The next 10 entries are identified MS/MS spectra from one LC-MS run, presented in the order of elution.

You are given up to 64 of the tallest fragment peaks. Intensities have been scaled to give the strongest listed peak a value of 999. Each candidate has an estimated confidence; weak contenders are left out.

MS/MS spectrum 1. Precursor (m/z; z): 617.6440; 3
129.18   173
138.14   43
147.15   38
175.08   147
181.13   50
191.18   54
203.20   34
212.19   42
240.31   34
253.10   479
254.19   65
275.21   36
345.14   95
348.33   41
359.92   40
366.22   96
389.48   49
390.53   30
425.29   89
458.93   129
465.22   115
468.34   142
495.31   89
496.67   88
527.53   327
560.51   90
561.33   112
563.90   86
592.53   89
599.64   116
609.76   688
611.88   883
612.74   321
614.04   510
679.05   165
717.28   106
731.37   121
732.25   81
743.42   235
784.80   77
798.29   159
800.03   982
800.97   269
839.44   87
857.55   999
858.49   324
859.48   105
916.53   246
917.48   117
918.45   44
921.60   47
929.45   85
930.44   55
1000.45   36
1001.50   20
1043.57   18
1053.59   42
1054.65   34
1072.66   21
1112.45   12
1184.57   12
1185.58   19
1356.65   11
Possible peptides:
* HDLETAMHGKEKEGLR | almost certain, 99%
Calculated monoisotopic mass: 1849.9105 Da
Intensity explained: 58%
Bond coverage: 11 of 15
Peak annotations:
129.18   173 <n/a>
138.14   43 <n/a>
147.15   38 <n/a>
175.08   147 <y1>
181.13   50 <n/a>
191.18   54 <n/a>
203.20   34 <n/a>
212.19   42 <n/a>
240.31   34 <n/a>
253.10   479 <b2>
254.19   65 <n/a>
275.21   36 <n/a>
345.14   95 <y3>
348.33   41 <n/a>
359.92   40 <n/a>
366.22   96 <b3 or y6++>
389.48   49 <n/a>
390.53   30 <n/a>
425.29   89 <n/a>
458.93   129 <y8++>
465.22   115 <n/a>
468.34   142 <b8++>
495.31   89 <b4>
496.67   88 <b9++>
527.53   327 <y9++>
560.51   90 <b10++>
561.33   112 <n/a>
563.90   86 <n/a>
592.53   89 <n/a>
599.64   116 <n/a>
609.76   688 <n/a>
611.88   883 <p-H2O+++>
612.74   321 <n/a>
614.04   510 <n/a>
679.05   165 <y12++>
717.28   106 <n/a>
731.37   121 <y6>
732.25   81 <n/a>
743.42   235 <y13++>
784.80   77 <n/a>
798.29   159 <b7>
800.03   982 <y14++>
800.97   269 <n/a>
839.44   87 <n/a>
857.55   999 <y15++>
858.49   324 <n/a>
859.48   105 <y7>
916.53   246 <y8>
917.48   117 <y8 iso1>
918.45   44 <n/a>
921.60   47 <n/a>
929.45   85 <n/a>
930.44   55 <n/a>
1000.45   36 <n/a>
1001.50   20 <n/a>
1043.57   18 <n/a>
1053.59   42 <y9>
1054.65   34 <y9 iso1>
1072.66   21 <n/a>
1112.45   12 <n/a>
1184.57   12 <y10>
1185.58   19 <n/a>
1356.65   11 <y12>

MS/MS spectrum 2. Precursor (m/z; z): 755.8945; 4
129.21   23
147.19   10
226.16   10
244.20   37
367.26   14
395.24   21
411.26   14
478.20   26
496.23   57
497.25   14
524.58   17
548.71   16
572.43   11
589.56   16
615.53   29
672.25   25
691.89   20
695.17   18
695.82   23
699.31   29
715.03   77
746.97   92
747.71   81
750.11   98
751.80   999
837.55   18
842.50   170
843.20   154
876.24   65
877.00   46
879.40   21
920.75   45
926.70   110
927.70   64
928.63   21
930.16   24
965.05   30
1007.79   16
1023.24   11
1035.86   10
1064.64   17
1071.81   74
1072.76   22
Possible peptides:
* EAGHTPGTKPSVSEAHQELGVASGPRPVPK | almost certain, 99%
Calculated monoisotopic mass: 3019.5475 Da
Intensity explained: 64%
Bond coverage: 5 of 29
Peak annotations:
129.21   23 <y1-H2O>
147.19   10 <n/a>
226.16   10 <n/a>
244.20   37 <y2>
367.26   14 <n/a>
395.24   21 <b4>
411.26   14 <n/a>
478.20   26 <b5-H2O>
496.23   57 <b5>
497.25   14 <b5 iso1>
524.58   17 <n/a>
548.71   16 <n/a>
572.43   11 <n/a>
589.56   16 <n/a>
615.53   29 <n/a>
672.25   25 <n/a>
691.89   20 <n/a>
695.17   18 <n/a>
695.82   23 <n/a>
699.31   29 <n/a>
715.03   77 <y21+++>
746.97   92 <n/a>
747.71   81 <n/a>
750.11   98 <n/a>
751.80   999 <p-H2O++++>
837.55   18 <n/a>
842.50   170 <y25+++>
843.20   154 <n/a>
876.24   65 <y26+++>
877.00   46 <n/a>
879.40   21 <b9>
920.75   45 <n/a>
926.70   110 <b28+++>
927.70   64 <n/a>
928.63   21 <n/a>
930.16   24 <y18++>
965.05   30 <n/a>
1007.79   16 <n/a>
1023.24   11 <n/a>
1035.86   10 <n/a>
1064.64   17 <n/a>
1071.81   74 <y21++>
1072.76   22 <n/a>

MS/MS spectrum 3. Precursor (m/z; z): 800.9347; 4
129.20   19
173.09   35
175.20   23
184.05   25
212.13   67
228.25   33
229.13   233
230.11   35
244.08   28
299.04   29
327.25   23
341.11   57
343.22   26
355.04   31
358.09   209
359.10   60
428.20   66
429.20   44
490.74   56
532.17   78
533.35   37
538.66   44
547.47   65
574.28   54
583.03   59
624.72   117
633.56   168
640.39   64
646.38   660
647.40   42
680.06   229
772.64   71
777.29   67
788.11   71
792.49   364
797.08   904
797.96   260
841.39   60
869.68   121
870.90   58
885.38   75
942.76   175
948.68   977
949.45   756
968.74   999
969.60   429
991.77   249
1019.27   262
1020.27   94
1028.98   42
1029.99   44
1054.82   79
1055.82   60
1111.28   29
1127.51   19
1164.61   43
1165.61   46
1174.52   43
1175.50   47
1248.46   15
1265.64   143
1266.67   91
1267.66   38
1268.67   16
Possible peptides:
* NNEPALRGQLATPTGSPHVTTVHRPLPPSR | almost certain, 99%
Calculated monoisotopic mass: 3199.6963 Da
Intensity explained: 51%
Bond coverage: 8 of 29
Peak annotations:
129.20   19 <n/a>
173.09   35 <n/a>
175.20   23 <y1>
184.05   25 <n/a>
212.13   67 <b2-NH3>
228.25   33 <n/a>
229.13   233 <b2>
230.11   35 <n/a>
244.08   28 <y2-H2O>
299.04   29 <n/a>
327.25   23 <n/a>
341.11   57 <n/a>
343.22   26 <n/a>
355.04   31 <n/a>
358.09   209 <b3>
359.10   60 <n/a>
428.20   66 <n/a>
429.20   44 <n/a>
490.74   56 <b9++>
532.17   78 <n/a>
533.35   37 <n/a>
538.66   44 <n/a>
547.47   65 <b10++>
574.28   54 <n/a>
583.03   59 <b11++>
624.72   117 <n/a>
633.56   168 <b12++>
640.39   64 <n/a>
646.38   660 <y18+++>
647.40   42 <n/a>
680.06   229 <y19+++>
772.64   71 <n/a>
777.29   67 <b7-H2O>
788.11   71 <n/a>
792.49   364 <n/a>
797.08   904 <n/a>
797.96   260 <n/a>
841.39   60 <n/a>
869.68   121 <y16++>
870.90   58 <n/a>
885.38   75 <n/a>
942.76   175 <n/a>
948.68   977 <y27+++>
949.45   756 <n/a>
968.74   999 <y18++>
969.60   429 <n/a>
991.77   249 <y28+++>
1019.27   262 <y19++>
1020.27   94 <n/a>
1028.98   42 <n/a>
1029.99   44 <n/a>
1054.82   79 <y20++>
1055.82   60 <n/a>
1111.28   29 <y21++>
1127.51   19 <n/a>
1164.61   43 <b11>
1165.61   46 <n/a>
1174.52   43 <n/a>
1175.50   47 <n/a>
1248.46   15 <n/a>
1265.64   143 <b12>
1266.67   91 <b12 iso1>
1267.66   38 <n/a>
1268.67   16 <n/a>

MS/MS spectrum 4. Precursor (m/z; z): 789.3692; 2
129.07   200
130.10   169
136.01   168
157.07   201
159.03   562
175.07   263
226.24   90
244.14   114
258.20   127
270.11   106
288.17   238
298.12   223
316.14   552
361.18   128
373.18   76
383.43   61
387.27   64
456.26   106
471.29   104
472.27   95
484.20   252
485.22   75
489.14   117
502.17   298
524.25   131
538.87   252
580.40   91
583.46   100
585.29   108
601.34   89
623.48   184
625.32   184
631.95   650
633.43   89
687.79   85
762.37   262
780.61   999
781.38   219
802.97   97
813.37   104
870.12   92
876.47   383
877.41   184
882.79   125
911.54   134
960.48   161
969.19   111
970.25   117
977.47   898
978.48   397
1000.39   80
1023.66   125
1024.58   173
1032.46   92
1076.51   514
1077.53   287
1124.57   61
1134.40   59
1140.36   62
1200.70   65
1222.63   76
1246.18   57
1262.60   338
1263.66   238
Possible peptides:
* EWWVTNHTYWR | almost certain, 99%
Calculated monoisotopic mass: 1576.7211 Da
Intensity explained: 69%
Bond coverage: 9 of 10
Peak annotations:
129.07   200 <n/a>
130.10   169 <n/a>
136.01   168 <imm(Y)>
157.07   201 <y1-H2O>
159.03   562 <imm(W)>
175.07   263 <y1>
226.24   90 <n/a>
244.14   114 <n/a>
258.20   127 <n/a>
270.11   106 <n/a>
288.17   238 <a2>
298.12   223 <b2-H2O>
316.14   552 <b2>
361.18   128 <y2>
373.18   76 <n/a>
383.43   61 <n/a>
387.27   64 <n/a>
456.26   106 <n/a>
471.29   104 <n/a>
472.27   95 <n/a>
484.20   252 <b3-H2O>
485.22   75 <n/a>
489.14   117 <n/a>
502.17   298 <b3>
524.25   131 <y3>
538.87   252 <y8++>
580.40   91 <n/a>
583.46   100 <n/a>
585.29   108 <n/a>
601.34   89 <b4>
623.48   184 <n/a>
625.32   184 <y4>
631.95   650 <y9++>
633.43   89 <n/a>
687.79   85 <n/a>
762.37   262 <y5>
780.61   999 <p-H2O++>
781.38   219 <n/a>
802.97   97 <n/a>
813.37   104 <n/a>
870.12   92 <n/a>
876.47   383 <y6>
877.41   184 <y6 iso1>
882.79   125 <n/a>
911.54   134 <n/a>
960.48   161 <y7-NH3>
969.19   111 <n/a>
970.25   117 <n/a>
977.47   898 <y7>
978.48   397 <y7 iso1>
1000.39   80 <n/a>
1023.66   125 <n/a>
1024.58   173 <n/a>
1032.46   92 <n/a>
1076.51   514 <y8>
1077.53   287 <y8 iso1>
1124.57   61 <n/a>
1134.40   59 <n/a>
1140.36   62 <n/a>
1200.70   65 <b9-NH3>
1222.63   76 <n/a>
1246.18   57 <n/a>
1262.60   338 <y9>
1263.66   238 <y9 iso1>

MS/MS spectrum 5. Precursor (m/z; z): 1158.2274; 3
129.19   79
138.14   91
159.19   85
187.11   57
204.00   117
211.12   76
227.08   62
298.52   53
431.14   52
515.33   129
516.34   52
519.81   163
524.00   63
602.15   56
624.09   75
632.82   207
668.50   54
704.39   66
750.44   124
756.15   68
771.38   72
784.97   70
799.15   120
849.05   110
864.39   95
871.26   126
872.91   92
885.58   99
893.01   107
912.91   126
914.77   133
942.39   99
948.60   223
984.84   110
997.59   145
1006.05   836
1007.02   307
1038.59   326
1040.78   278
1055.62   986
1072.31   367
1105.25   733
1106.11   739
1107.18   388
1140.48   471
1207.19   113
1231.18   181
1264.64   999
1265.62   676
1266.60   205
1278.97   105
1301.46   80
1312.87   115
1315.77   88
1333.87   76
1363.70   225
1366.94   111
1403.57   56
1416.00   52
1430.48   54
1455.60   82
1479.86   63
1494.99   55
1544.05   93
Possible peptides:
* RHSSSGSLAWAPDDEVEADVVPEPVAGAQPAAEK | highly likely, 90%
Calculated monoisotopic mass: 3471.6543 Da
Intensity explained: 59%
Bond coverage: 12 of 33
Peak annotations:
129.19   79 <n/a>
138.14   91 <n/a>
159.19   85 <imm(W)>
187.11   57 <n/a>
204.00   117 <n/a>
211.12   76 <n/a>
227.08   62 <n/a>
298.52   53 <n/a>
431.14   52 <n/a>
515.33   129 <y5>
516.34   52 <y5 iso1>
519.81   163 <y11++>
524.00   63 <n/a>
602.15   56 <n/a>
624.09   75 <n/a>
632.82   207 <y13++ or b18+++>
668.50   54 <n/a>
704.39   66 <n/a>
750.44   124 <n/a>
756.15   68 <n/a>
771.38   72 <y8>
784.97   70 <n/a>
799.15   120 <b15++>
849.05   110 <n/a>
864.39   95 <n/a>
871.26   126 <n/a>
872.91   92 <n/a>
885.58   99 <n/a>
893.01   107 <n/a>
912.91   126 <b17++>
914.77   133 <n/a>
942.39   99 <n/a>
948.60   223 <b18++>
984.84   110 <n/a>
997.59   145 <n/a>
1006.05   836 <b19++>
1007.02   307 <n/a>
1038.59   326 <y11>
1040.78   278 <n/a>
1055.62   986 <b20++>
1072.31   367 <n/a>
1105.25   733 <b21++>
1106.11   739 <y33+++>
1107.18   388 <n/a>
1140.48   471 <b11>
1207.19   113 <n/a>
1231.18   181 <n/a>
1264.64   999 <y13>
1265.62   676 <y13 iso1>
1266.60   205 <n/a>
1278.97   105 <n/a>
1301.46   80 <n/a>
1312.87   115 <n/a>
1315.77   88 <n/a>
1333.87   76 <n/a>
1363.70   225 <y14>
1366.94   111 <n/a>
1403.57   56 <n/a>
1416.00   52 <b28++>
1430.48   54 <n/a>
1455.60   82 <n/a>
1479.86   63 <b29++>
1494.99   55 <n/a>
1544.05   93 <n/a>

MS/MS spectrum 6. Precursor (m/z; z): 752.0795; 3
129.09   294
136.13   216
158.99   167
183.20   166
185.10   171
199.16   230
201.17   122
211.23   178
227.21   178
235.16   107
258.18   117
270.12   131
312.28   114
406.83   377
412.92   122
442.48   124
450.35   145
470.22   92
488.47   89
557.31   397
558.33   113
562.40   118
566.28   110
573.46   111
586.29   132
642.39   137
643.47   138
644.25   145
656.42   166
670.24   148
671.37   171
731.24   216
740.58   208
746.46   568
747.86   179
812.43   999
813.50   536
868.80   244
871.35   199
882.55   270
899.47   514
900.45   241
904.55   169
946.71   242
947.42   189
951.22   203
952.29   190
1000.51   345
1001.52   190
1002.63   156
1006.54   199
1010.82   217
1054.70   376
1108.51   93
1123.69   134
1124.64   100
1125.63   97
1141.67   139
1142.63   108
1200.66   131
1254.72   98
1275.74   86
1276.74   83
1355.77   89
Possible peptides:
* LRLAIQEMVSLTSPSAPPTSR | almost certain, 99%
Calculated monoisotopic mass: 2253.2151 Da
Intensity explained: 47%
Bond coverage: 9 of 20
Peak annotations:
129.09   294 <n/a>
136.13   216 <n/a>
158.99   167 <n/a>
183.20   166 <n/a>
185.10   171 <n/a>
199.16   230 <n/a>
201.17   122 <n/a>
211.23   178 <n/a>
227.21   178 <n/a>
235.16   107 <n/a>
258.18   117 <n/a>
270.12   131 <b2>
312.28   114 <n/a>
406.83   377 <y8++>
412.92   122 <b7++>
442.48   124 <n/a>
450.35   145 <y9++>
470.22   92 <n/a>
488.47   89 <n/a>
557.31   397 <y5>
558.33   113 <y5 iso1>
562.40   118 <b10-H2O++>
566.28   110 <n/a>
573.46   111 <n/a>
586.29   132 <n/a>
642.39   137 <n/a>
643.47   138 <n/a>
644.25   145 <n/a>
656.42   166 <n/a>
670.24   148 <n/a>
671.37   171 <n/a>
731.24   216 <n/a>
740.58   208 <n/a>
746.46   568 <p-H2O+++>
747.86   179 <n/a>
812.43   999 <y8>
813.50   536 <y8 iso1>
868.80   244 <n/a>
871.35   199 <n/a>
882.55   270 <n/a>
899.47   514 <y9>
900.45   241 <y9 iso1>
904.55   169 <n/a>
946.71   242 <b18++>
947.42   189 <n/a>
951.22   203 <n/a>
952.29   190 <n/a>
1000.51   345 <y10>
1001.52   190 <y10 iso1>
1002.63   156 <n/a>
1006.54   199 <n/a>
1010.82   217 <n/a>
1054.70   376 <b9>
1108.51   93 <n/a>
1123.69   134 <n/a>
1124.64   100 <n/a>
1125.63   97 <n/a>
1141.67   139 <b10>
1142.63   108 <b10 iso1>
1200.66   131 <y12>
1254.72   98 <b11>
1275.74   86 <n/a>
1276.74   83 <n/a>
1355.77   89 <b12>

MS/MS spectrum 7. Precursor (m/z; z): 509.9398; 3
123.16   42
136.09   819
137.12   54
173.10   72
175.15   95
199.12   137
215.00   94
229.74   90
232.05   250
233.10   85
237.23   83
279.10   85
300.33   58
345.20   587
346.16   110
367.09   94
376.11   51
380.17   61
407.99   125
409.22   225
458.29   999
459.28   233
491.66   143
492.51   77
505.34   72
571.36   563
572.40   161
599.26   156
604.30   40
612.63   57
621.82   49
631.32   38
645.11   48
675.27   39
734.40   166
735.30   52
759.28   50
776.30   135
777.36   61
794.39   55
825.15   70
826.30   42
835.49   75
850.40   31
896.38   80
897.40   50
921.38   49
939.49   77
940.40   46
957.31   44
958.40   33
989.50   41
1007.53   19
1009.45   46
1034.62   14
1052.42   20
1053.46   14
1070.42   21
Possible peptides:
* YDEITATYLLLGR | almost certain, 99%
Calculated monoisotopic mass: 1526.7981 Da
Intensity explained: 73%
Bond coverage: 10 of 12
Peak annotations:
123.16   42 <n/a>
136.09   819 <imm(Y)>
137.12   54 <n/a>
173.10   72 <y3++>
175.15   95 <y1>
199.12   137 <n/a>
215.00   94 <y2-NH3>
229.74   90 <y4++>
232.05   250 <y2>
233.10   85 <n/a>
237.23   83 <n/a>
279.10   85 <b2>
300.33   58 <n/a>
345.20   587 <y3>
346.16   110 <n/a>
367.09   94 <n/a>
376.11   51 <n/a>
380.17   61 <a3>
407.99   125 <b3>
409.22   225 <y7-H2O++>
458.29   999 <y4>
459.28   233 <y4 iso1>
491.66   143 <n/a>
492.51   77 <n/a>
505.34   72 <n/a>
571.36   563 <y5>
572.40   161 <y5 iso1>
599.26   156 <n/a>
604.30   40 <b5-H2O>
612.63   57 <n/a>
621.82   49 <n/a>
631.32   38 <n/a>
645.11   48 <n/a>
675.27   39 <b6-H2O>
734.40   166 <y6>
735.30   52 <y6 iso1>
759.28   50 <n/a>
776.30   135 <b7-H2O>
777.36   61 <b7-H2O iso1>
794.39   55 <b7>
825.15   70 <n/a>
826.30   42 <n/a>
835.49   75 <y7>
850.40   31 <n/a>
896.38   80 <n/a>
897.40   50 <n/a>
921.38   49 <n/a>
939.49   77 <n/a>
940.40   46 <n/a>
957.31   44 <b8>
958.40   33 <b8 iso1>
989.50   41 <y9-H2O>
1007.53   19 <y9>
1009.45   46 <n/a>
1034.62   14 <n/a>
1052.42   20 <b9-H2O>
1053.46   14 <b9-H2O iso1>
1070.42   21 <b9>

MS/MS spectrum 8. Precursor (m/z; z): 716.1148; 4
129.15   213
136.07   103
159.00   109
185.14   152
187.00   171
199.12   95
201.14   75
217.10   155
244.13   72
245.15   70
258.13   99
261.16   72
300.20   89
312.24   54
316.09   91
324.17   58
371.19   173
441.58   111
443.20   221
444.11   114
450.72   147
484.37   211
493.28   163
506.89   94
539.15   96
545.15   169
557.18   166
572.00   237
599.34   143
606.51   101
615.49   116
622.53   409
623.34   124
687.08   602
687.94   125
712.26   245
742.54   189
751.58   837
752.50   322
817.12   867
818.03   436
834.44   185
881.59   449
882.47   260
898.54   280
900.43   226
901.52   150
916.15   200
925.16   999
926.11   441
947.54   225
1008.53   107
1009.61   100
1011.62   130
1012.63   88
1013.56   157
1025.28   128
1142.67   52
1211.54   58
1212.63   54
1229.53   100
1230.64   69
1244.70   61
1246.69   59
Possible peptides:
* ADEQLKQSLSEMEETMLSVLRPAQK | almost certain, 99%
Calculated monoisotopic mass: 2860.4310 Da
Intensity explained: 62%
Bond coverage: 16 of 24
Peak annotations:
129.15   213 <y1-H2O or y2-H2O++>
136.07   103 <n/a>
159.00   109 <a2>
185.14   152 <n/a>
187.00   171 <b2>
199.12   95 <n/a>
201.14   75 <n/a>
217.10   155 <n/a>
244.13   72 <n/a>
245.15   70 <n/a>
258.13   99 <y2-NH3>
261.16   72 <n/a>
300.20   89 <y5++>
312.24   54 <n/a>
316.09   91 <b3>
324.17   58 <n/a>
371.19   173 <n/a>
441.58   111 <n/a>
443.20   221 <y4>
444.11   114 <n/a>
450.72   147 <b8++>
484.37   211 <n/a>
493.28   163 <n/a>
506.89   94 <n/a>
539.15   96 <b5-H2O>
545.15   169 <y14+++>
557.18   166 <b5>
572.00   237 <y10++>
599.34   143 <y5>
606.51   101 <n/a>
615.49   116 <b11++>
622.53   409 <y11++>
623.34   124 <n/a>
687.08   602 <y12++>
687.94   125 <n/a>
712.26   245 <n/a>
742.54   189 <y13-H2O++>
751.58   837 <y13++>
752.50   322 <n/a>
817.12   867 <y14++>
818.03   436 <n/a>
834.44   185 <n/a>
881.59   449 <y15++>
882.47   260 <n/a>
898.54   280 <y8>
900.43   226 <b8>
901.52   150 <b8 iso1>
916.15   200 <n/a>
925.16   999 <y16++>
926.11   441 <n/a>
947.54   225 <n/a>
1008.53   107 <n/a>
1009.61   100 <n/a>
1011.62   130 <y9>
1012.63   88 <y9 iso1>
1013.56   157 <b9>
1025.28   128 <y18++>
1142.67   52 <y10>
1211.54   58 <b11-H2O>
1212.63   54 <b11-H2O iso1>
1229.53   100 <b11>
1230.64   69 <b11 iso1>
1244.70   61 <n/a>
1246.69   59 <n/a>

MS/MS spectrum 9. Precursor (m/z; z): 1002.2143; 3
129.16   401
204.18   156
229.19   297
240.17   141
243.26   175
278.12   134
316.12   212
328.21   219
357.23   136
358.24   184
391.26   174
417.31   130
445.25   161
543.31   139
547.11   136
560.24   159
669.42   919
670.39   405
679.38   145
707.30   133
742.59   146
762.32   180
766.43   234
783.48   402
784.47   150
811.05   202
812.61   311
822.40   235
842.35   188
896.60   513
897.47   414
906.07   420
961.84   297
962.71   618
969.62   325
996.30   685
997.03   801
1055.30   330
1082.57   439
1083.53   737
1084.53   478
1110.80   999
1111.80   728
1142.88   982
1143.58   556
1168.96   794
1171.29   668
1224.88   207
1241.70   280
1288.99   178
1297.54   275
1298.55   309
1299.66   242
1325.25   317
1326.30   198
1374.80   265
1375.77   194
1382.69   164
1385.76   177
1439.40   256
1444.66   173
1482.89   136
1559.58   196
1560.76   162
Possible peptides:
* KEVADLSMGDLLLHTSVIWLNPPASLGK | highly likely, 90%
Calculated monoisotopic mass: 3003.6103 Da
Intensity explained: 31%
Bond coverage: 10 of 27
Peak annotations:
129.16   401 <y1-H2O>
204.18   156 <y2>
229.19   297 <n/a>
240.17   141 <b2-H2O>
243.26   175 <n/a>
278.12   134 <n/a>
316.12   212 <n/a>
328.21   219 <n/a>
357.23   136 <b3>
358.24   184 <n/a>
391.26   174 <n/a>
417.31   130 <n/a>
445.25   161 <n/a>
543.31   139 <b5>
547.11   136 <n/a>
560.24   159 <n/a>
669.42   919 <y7>
670.39   405 <y7 iso1>
679.38   145 <n/a>
707.30   133 <n/a>
742.59   146 <n/a>
762.32   180 <b14++>
766.43   234 <y8-NH3>
783.48   402 <y8>
784.47   150 <y8 iso1>
811.05   202 <n/a>
812.61   311 <b15++>
822.40   235 <n/a>
842.35   188 <n/a>
896.60   513 <y9>
897.47   414 <n/a>
906.07   420 <n/a>
961.84   297 <n/a>
962.71   618 <n/a>
969.62   325 <n/a>
996.30   685 <p-H2O+++>
997.03   801 <n/a>
1055.30   330 <b19++>
1082.57   439 <y10>
1083.53   737 <n/a>
1084.53   478 <n/a>
1110.80   999 <n/a>
1111.80   728 <n/a>
1142.88   982 <n/a>
1143.58   556 <n/a>
1168.96   794 <b21++>
1171.29   668 <n/a>
1224.88   207 <n/a>
1241.70   280 <n/a>
1288.99   178 <n/a>
1297.54   275 <n/a>
1298.55   309 <n/a>
1299.66   242 <n/a>
1325.25   317 <n/a>
1326.30   198 <n/a>
1374.80   265 <n/a>
1375.77   194 <n/a>
1382.69   164 <n/a>
1385.76   177 <b13>
1439.40   256 <n/a>
1444.66   173 <n/a>
1482.89   136 <y14>
1559.58   196 <n/a>
1560.76   162 <n/a>

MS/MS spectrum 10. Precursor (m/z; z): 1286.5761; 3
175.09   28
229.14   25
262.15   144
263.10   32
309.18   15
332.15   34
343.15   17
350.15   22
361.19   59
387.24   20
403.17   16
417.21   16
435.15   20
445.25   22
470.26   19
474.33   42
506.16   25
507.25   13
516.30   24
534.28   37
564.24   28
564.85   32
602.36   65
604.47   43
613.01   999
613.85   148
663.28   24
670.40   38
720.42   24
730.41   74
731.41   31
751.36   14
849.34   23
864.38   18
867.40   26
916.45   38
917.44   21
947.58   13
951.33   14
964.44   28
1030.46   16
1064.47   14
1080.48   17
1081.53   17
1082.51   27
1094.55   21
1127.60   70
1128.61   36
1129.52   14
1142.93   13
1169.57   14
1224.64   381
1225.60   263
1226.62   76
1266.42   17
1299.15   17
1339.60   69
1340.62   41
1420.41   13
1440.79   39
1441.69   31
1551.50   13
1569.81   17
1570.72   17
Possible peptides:
* FDSIAFGESQSEDEQFENDLETDPPNWQQLVSR | almost certain, 99%
Calculated monoisotopic mass: 3856.6976 Da
Intensity explained: 79%
Bond coverage: 18 of 32
Peak annotations:
175.09   28 <y1>
229.14   25 <n/a>
262.15   144 <y2>
263.10   32 <b2>
309.18   15 <n/a>
332.15   34 <b3-H2O>
343.15   17 <n/a>
350.15   22 <b3>
361.19   59 <y3>
387.24   20 <n/a>
403.17   16 <n/a>
417.21   16 <n/a>
435.15   20 <n/a>
445.25   22 <b4-H2O>
470.26   19 <n/a>
474.33   42 <y4>
506.16   25 <n/a>
507.25   13 <n/a>
516.30   24 <n/a>
534.28   37 <b5>
564.24   28 <y9++>
564.85   32 <n/a>
602.36   65 <y5>
604.47   43 <n/a>
613.01   999 <y10++>
613.85   148 <n/a>
663.28   24 <b6-H2O>
670.40   38 <y11++>
720.42   24 <b7-H2O>
730.41   74 <y6>
731.41   31 <y6 iso1>
751.36   14 <n/a>
849.34   23 <b8-H2O>
864.38   18 <n/a>
867.40   26 <b8>
916.45   38 <y7>
917.44   21 <y7 iso1>
947.58   13 <n/a>
951.33   14 <n/a>
964.44   28 <n/a>
1030.46   16 <n/a>
1064.47   14 <n/a>
1080.48   17 <n/a>
1081.53   17 <n/a>
1082.51   27 <b10>
1094.55   21 <y18++>
1127.60   70 <y9>
1128.61   36 <y9 iso1>
1129.52   14 <n/a>
1142.93   13 <n/a>
1169.57   14 <n/a>
1224.64   381 <y10>
1225.60   263 <y10 iso1>
1226.62   76 <n/a>
1266.42   17 <n/a>
1299.15   17 <n/a>
1339.60   69 <y11>
1340.62   41 <y11 iso1>
1420.41   13 <n/a>
1440.79   39 <y12>
1441.69   31 <y12 iso1>
1551.50   13 <n/a>
1569.81   17 <y13>
1570.72   17 <y13 iso1>

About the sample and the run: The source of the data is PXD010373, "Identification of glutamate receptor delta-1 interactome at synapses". In terms of species, the sample is from Mus musculus. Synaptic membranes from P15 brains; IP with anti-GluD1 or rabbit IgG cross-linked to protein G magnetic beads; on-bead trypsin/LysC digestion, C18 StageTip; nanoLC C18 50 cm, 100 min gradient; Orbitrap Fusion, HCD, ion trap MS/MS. Experimental condition: strain: Swiss; material: brain synaptic membrane fraction; time: postnatal day 15; extract: immunoprecipitation, on-bead tryptic digest. Proteolysis: trypsin. The spectra come from Orbitrap Fusion Lumos, and fragmentation was by HCD. Expect fragment mass errors of up to 0.5 m/z.